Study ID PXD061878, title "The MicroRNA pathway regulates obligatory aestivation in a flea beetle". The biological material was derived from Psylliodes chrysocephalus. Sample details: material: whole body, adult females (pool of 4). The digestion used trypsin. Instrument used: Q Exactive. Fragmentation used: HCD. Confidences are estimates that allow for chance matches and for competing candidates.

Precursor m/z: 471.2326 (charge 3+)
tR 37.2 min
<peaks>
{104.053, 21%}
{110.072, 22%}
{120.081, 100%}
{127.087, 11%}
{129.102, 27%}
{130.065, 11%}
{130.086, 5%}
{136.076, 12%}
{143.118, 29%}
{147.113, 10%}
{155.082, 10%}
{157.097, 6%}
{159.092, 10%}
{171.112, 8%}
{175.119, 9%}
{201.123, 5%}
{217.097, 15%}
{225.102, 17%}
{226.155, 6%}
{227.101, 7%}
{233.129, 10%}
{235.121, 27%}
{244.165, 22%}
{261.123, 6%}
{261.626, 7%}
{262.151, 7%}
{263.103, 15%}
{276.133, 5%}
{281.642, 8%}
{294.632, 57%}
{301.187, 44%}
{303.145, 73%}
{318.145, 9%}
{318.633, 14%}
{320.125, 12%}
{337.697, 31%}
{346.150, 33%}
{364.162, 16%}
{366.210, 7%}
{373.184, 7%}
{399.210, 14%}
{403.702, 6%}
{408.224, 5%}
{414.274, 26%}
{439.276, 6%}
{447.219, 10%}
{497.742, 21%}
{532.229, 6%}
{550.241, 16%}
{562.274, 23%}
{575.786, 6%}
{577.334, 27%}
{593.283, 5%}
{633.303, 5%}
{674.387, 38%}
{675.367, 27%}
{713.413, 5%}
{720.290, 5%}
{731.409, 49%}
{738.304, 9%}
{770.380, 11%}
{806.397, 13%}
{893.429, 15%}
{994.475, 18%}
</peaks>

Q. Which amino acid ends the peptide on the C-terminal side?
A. Lysine, symbol K.

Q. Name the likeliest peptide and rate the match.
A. {"HPEWMGPYLGPK": 0.99}

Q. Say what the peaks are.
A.
| m/z | ion |
|---|---|
| 104.053 | immonium M |
| 110.072 | immonium H |
| 129.102 | y1-H2O+ |
| 130.086 | y1-NH3+ |
| 136.076 | immonium Y |
| 147.113 | y1+ |
| 159.092 | immonium W |
| 226.155 | y2-H2O+ |
| 235.121 | b2+ |
| 244.165 | y2+ |
| 301.187 | y3+ |
| 318.145 | internal GPY |
| 337.697 | y6++ |
| 346.150 | b3-H2O+ |
| 364.162 | b3+ |
| 366.210 | y7++ |
| 414.274 | y4+ |
| 532.229 | b4-H2O+ |
| 550.241 | b4+ |
| 577.334 | y5+ |
| 674.387 | y6+ |
| 720.290 | b6-H2O+ |
| 731.409 | y7+ |
| 738.304 | b6+ |

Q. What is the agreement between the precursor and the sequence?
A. By calculation the m/z is 471.2324, which means an error of +0.4 ppm.

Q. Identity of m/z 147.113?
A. The ion at m/z 147.113 is y1+, corresponding to the last residue (K), charge 1+.